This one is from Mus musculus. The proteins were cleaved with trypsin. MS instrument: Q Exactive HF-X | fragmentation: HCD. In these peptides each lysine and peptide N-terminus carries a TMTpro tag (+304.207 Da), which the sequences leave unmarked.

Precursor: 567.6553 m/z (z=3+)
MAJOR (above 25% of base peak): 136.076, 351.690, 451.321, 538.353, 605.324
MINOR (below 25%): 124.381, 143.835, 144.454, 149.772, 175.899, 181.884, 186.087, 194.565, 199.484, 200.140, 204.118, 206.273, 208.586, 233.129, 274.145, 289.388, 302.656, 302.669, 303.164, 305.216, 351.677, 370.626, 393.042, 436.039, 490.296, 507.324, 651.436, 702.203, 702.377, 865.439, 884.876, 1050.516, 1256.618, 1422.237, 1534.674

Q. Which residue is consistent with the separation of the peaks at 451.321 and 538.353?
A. The gap comes to 87.032. The residue that fits is serine (S), residue mass 87.032.

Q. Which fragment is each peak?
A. 451.321 is y1, 538.353 is y2, 651.436 is y3, 490.296 is b2, 605.324 is b3, 702.377 is b4, 865.439 is b5, 1050.516 is b7, 186.087 is AN internal, 136.076 is Y immonium, 305.216 is intact tag

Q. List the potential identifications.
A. ANDPYANLSK 99%

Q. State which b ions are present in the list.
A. b2, b3, b4, b5 and b7.